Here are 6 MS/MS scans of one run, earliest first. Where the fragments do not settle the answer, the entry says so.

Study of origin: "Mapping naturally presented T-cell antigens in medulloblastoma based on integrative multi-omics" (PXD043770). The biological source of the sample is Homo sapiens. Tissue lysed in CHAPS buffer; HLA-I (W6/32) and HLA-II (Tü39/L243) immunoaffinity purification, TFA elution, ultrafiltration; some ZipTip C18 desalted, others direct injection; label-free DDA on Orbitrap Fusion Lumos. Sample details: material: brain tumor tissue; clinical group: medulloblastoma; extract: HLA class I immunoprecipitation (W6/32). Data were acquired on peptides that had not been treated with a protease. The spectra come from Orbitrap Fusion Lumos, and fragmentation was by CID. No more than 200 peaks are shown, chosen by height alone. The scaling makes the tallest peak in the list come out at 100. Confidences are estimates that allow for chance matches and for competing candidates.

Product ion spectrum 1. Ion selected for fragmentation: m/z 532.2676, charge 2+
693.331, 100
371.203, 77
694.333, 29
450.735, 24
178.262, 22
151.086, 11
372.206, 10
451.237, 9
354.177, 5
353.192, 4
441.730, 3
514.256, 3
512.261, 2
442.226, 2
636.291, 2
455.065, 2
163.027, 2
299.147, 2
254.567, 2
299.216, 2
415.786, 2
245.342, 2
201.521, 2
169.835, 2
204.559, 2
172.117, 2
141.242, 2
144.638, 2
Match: unassigned

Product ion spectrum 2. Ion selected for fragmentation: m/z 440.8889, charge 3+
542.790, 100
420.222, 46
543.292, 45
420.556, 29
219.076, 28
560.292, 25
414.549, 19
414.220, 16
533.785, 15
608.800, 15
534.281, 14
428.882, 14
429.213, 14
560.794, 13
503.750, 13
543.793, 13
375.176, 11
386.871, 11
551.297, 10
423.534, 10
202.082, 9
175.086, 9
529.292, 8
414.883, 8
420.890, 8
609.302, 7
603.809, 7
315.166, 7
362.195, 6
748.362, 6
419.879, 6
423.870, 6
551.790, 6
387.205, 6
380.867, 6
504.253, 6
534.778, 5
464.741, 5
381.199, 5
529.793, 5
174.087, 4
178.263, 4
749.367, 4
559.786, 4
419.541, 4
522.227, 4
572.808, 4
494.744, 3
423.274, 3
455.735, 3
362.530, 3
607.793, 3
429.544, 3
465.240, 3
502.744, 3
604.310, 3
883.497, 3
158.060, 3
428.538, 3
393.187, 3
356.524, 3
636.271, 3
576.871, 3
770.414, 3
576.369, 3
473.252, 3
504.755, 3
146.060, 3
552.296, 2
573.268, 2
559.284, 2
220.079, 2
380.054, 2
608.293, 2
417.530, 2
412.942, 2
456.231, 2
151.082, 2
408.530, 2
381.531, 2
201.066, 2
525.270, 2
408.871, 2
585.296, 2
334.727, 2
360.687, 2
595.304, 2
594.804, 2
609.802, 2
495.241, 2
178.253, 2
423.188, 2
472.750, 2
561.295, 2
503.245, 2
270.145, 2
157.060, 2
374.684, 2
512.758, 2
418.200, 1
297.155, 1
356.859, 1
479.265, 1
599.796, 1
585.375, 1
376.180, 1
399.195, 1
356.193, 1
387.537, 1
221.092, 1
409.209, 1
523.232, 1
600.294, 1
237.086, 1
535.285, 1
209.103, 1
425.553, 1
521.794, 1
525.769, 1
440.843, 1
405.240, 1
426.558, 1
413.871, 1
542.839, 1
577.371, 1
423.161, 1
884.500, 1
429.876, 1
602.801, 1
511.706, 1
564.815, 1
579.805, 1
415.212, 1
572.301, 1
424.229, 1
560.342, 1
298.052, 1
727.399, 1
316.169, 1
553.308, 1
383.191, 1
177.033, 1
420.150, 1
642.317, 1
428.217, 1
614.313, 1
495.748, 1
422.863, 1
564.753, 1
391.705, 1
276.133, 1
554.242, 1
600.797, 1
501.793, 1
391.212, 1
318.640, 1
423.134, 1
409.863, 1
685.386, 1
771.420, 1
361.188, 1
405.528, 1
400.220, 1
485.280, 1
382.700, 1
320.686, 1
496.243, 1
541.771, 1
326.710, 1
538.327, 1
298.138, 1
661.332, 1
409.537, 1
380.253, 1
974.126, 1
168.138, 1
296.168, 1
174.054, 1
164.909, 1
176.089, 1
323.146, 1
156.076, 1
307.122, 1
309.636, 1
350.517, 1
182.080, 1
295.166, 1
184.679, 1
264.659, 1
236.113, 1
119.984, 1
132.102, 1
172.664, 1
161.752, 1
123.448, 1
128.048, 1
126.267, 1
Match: unknown

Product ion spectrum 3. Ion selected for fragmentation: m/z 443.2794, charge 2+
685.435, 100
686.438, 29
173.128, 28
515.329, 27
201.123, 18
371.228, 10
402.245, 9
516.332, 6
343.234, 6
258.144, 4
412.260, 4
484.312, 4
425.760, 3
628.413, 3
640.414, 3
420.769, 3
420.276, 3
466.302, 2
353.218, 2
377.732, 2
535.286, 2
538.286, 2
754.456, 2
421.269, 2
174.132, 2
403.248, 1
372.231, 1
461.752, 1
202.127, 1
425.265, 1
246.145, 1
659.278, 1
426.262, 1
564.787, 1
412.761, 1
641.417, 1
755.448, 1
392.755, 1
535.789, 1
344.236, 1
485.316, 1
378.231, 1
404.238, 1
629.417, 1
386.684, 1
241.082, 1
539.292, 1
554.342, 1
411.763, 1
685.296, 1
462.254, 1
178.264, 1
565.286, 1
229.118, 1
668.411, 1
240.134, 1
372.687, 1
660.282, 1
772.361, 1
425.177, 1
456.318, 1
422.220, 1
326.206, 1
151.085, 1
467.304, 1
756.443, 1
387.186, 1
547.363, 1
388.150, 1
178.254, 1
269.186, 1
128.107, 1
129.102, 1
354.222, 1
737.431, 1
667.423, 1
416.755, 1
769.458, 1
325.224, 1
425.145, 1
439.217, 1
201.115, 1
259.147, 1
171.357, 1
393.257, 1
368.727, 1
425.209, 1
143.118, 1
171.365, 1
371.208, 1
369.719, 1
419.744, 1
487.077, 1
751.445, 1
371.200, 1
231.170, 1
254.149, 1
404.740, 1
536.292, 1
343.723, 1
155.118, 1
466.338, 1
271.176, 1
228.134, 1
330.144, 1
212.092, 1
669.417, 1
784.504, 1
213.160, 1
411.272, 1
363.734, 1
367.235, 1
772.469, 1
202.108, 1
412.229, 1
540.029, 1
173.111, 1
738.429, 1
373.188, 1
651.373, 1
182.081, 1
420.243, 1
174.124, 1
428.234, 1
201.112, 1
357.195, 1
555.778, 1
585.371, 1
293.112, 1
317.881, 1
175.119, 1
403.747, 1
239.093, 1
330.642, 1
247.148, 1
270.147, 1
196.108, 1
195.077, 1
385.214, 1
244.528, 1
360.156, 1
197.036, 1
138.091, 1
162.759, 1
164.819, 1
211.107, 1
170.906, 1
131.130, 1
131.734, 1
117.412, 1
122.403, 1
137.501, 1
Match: TVGLIRNL (confidence 95%)
Annotation: {"173.13": "a2", "174.13": "a2 isotope", "201.12": "b2", "202.13": "b2 isotope", "228.13": "y2-H2O", "229.12": "y2-NH3", "240.13": "b3-H2O", "246.15": "y2", "247.15": "y2 isotope", "258.14": "b3", "259.15": "b3 isotope", "343.23": "a4", "344.24": "a4 isotope", "353.22": "b4-H2O", "354.22": "b4-H2O isotope", "368.73": "b7-H2O++", "371.23": "b4", "372.23": "b4 isotope", "377.73": "b7++", "378.23": "b7++ isotope", "392.76": "y7++", "393.26": "y7++ isotope", "402.25": "y3", "403.25": "y3 isotope", "456.32": "a5", "466.30": "b5-H2O", "467.30": "b5-H2O isotope", "484.31": "b5", "485.32": "b5 isotope", "515.33": "y4", "516.33": "y4 isotope", "628.41": "y5", "629.42": "y5 isotope", "640.41": "b6", "641.42": "b6 isotope", "668.41": "y6-NH3", "669.42": "y6-NH3 isotope", "685.44": "y6", "686.44": "y6 isotope", "737.43": "b7-NH3", "738.43": "b7-NH3 isotope", "754.46": "b7", "784.50": "y7"}

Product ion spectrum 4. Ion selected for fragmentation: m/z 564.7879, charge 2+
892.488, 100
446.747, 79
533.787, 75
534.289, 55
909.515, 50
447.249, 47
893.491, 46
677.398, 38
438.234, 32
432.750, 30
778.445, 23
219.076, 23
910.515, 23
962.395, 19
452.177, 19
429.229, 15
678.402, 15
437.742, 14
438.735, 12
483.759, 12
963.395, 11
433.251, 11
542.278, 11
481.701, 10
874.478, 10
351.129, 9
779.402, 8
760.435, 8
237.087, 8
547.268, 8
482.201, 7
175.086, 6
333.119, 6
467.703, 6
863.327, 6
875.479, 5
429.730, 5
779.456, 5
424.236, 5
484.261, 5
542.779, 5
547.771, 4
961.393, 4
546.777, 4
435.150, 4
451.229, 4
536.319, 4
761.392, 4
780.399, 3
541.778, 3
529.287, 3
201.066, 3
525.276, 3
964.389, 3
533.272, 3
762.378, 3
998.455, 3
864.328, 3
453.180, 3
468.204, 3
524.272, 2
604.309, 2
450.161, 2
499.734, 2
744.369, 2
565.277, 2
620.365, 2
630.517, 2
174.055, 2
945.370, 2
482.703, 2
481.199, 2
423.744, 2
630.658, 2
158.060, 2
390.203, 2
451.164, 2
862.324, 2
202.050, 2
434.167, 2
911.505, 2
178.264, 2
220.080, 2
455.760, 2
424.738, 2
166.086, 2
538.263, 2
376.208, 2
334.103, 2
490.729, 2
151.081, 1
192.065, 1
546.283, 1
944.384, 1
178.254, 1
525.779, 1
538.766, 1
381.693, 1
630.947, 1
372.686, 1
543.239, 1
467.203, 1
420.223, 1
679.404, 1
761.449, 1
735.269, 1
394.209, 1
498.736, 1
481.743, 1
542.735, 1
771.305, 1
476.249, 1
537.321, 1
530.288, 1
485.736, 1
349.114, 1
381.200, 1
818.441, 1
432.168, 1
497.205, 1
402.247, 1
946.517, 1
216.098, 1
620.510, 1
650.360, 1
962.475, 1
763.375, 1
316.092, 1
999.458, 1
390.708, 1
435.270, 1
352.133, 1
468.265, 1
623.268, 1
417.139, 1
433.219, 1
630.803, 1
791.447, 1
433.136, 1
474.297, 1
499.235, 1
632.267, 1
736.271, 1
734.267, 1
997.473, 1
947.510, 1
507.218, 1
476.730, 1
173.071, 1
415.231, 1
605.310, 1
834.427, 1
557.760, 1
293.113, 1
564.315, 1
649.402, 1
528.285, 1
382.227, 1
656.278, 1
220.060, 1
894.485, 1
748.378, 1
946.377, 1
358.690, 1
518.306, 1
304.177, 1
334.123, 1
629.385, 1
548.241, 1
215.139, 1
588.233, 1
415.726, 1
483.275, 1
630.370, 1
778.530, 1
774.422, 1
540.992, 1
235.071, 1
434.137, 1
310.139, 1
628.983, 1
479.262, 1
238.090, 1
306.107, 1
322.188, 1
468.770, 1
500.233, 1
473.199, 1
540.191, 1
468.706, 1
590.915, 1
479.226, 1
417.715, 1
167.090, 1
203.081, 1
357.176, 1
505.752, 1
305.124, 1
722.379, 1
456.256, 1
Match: unknown

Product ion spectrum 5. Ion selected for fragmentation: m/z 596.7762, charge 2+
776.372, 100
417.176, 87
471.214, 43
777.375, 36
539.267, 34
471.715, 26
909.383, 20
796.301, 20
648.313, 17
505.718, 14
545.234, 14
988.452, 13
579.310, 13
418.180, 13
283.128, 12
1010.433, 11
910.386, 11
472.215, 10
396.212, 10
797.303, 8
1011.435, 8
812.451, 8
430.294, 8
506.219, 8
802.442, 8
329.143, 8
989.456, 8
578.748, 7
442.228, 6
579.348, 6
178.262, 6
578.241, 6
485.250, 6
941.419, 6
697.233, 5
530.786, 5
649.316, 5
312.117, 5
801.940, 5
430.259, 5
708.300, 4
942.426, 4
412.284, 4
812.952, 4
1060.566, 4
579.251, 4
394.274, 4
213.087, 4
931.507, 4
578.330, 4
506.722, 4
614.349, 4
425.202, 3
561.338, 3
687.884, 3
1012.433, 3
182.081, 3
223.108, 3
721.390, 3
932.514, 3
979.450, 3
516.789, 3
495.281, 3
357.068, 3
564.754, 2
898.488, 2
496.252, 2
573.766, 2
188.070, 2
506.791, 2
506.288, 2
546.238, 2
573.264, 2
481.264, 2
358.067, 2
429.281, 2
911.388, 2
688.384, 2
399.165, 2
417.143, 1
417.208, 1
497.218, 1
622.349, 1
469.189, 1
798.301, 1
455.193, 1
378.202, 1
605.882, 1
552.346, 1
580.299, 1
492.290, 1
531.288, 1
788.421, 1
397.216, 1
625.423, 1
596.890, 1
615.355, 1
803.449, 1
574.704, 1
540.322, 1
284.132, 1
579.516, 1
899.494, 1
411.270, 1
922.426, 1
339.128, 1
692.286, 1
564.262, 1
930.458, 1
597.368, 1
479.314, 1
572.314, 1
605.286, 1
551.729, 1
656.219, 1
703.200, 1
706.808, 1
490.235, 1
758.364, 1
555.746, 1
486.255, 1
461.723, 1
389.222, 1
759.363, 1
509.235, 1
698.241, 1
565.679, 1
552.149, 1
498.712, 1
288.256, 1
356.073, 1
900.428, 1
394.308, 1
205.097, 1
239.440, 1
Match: HSFLYQPDW (confidence 90%)
Annotation: {"205.10": "y1", "399.17": "y3-H2O", "417.18": "y3", "418.18": "y3 isotope", "485.25": "b4", "486.26": "b4 isotope", "545.23": "y4", "546.24": "y4 isotope", "648.31": "b5", "649.32": "b5 isotope", "708.30": "y5", "758.36": "b6-H2O", "759.36": "b6-H2O isotope", "776.37": "b6", "777.38": "b6 isotope", "988.45": "b8", "989.46": "b8 isotope"}

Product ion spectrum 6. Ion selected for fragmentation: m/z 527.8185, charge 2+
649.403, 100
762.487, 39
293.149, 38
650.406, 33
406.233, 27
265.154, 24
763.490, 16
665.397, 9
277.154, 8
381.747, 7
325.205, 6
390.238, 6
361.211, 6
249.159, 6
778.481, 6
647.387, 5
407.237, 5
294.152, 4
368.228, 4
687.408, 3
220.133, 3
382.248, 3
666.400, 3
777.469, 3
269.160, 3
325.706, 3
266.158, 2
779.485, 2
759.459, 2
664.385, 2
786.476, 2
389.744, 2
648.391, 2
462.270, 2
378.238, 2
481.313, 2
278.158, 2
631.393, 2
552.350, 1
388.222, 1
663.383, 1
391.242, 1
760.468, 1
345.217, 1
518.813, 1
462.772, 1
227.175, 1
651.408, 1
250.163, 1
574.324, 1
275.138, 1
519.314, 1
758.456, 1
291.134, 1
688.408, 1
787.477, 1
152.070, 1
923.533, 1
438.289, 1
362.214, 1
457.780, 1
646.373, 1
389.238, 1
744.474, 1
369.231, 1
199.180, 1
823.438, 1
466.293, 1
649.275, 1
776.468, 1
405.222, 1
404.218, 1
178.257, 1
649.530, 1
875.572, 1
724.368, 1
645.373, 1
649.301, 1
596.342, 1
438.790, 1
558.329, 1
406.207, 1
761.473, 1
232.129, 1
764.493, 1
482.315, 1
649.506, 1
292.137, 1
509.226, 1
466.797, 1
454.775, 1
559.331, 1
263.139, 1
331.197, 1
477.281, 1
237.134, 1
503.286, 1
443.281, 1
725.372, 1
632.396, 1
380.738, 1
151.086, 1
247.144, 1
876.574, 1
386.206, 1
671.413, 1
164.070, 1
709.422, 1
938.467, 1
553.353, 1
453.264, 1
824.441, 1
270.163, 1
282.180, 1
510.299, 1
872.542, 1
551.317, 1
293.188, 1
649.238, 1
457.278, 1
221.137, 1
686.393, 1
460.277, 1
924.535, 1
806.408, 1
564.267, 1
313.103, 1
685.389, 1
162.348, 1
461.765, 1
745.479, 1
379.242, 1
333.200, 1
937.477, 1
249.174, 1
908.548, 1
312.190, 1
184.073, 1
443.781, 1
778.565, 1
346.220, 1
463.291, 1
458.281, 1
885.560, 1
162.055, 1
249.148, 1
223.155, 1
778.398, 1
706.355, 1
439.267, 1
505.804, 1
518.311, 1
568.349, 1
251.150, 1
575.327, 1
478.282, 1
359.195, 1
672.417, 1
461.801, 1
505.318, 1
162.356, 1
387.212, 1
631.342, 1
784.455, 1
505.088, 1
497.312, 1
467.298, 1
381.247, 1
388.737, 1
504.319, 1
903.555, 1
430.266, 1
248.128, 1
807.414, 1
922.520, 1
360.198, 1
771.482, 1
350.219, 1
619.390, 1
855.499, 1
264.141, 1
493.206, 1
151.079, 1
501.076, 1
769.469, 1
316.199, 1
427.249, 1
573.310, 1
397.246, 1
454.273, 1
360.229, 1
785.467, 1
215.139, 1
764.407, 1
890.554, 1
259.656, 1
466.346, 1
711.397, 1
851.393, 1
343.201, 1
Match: YILVPLSHL (confidence 50%); else YILYLRTL (confidence 15%)
Annotation under the best match: {"249.16": "a2", "250.16": "a2 isotope", "251.15": "y2-H2O", "269.16": "y2", "270.16": "y2 isotope", "277.15": "b2", "278.16": "b2 isotope", "333.20": "y6++", "380.74": "y7-H2O++", "389.74": "y7++", "390.24": "b3", "391.24": "b3 isotope", "453.26": "b8-H2O++", "462.27": "b8++", "462.77": "b8++ isotope", "518.81": "p-H2O++", "519.31": "p-H2O++ isotope", "568.35": "b5-H2O", "647.39": "y6-H2O", "648.39": "y6-H2O isotope", "665.40": "y6", "666.40": "y6 isotope", "778.48": "y7", "779.49": "y7 isotope", "786.48": "b7", "787.48": "b7 isotope", "923.53": "b8", "924.54": "b8 isotope"}
Likely interfering peptide: YLFNSVVNV, 2+, precursor 527.78. Ions: y2 232.13, y3 331.20, y4 430.27, y6 631.34, b6 724.37, b7 823.44, b8 937.48